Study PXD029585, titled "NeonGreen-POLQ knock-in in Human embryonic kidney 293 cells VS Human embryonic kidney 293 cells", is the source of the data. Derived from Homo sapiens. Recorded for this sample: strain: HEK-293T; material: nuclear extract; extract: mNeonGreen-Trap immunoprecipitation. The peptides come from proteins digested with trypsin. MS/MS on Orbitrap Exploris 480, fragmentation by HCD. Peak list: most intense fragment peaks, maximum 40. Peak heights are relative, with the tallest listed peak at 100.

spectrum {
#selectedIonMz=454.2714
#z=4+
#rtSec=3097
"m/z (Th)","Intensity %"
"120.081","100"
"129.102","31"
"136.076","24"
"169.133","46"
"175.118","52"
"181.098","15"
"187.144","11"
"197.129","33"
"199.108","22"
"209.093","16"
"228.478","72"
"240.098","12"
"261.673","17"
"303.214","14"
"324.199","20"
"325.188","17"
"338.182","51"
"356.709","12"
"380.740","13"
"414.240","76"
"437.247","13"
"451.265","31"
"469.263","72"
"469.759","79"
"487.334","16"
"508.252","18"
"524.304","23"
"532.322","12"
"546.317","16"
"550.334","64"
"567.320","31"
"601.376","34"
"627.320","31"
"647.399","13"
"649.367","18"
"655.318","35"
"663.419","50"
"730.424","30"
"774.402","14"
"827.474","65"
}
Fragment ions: 169.133 int(PV-CO), 175.118 y1, 197.129 int(PV), 303.214 y2, 325.188 int(PVQ), 338.182 b3, 356.709 y6-H2O++, 380.740 b7++, 414.240 y7++, 451.265 b4, 469.263 y8-H2O++, 469.759 y8-NH3++, 487.334 y4, 532.322 b5-H2O, 550.334 b5, 567.320 y10-H2O++, 601.376 y5, 663.419 b6, 730.424 y6, 827.474 y7
Candidate peptides:
1. ISHLVLPVQPENALKR (confidence 0.99)
Modifications: none
Intensity explained: 60%
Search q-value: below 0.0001
Source protein: Torsin-1A-interacting protein 1 (TOR1AIP1, Q5JTV8)
Location: 564-579
Taxon: Homo sapiens
Order not fixed by the main ion series: I1-H3, V8-Q9, A13-L14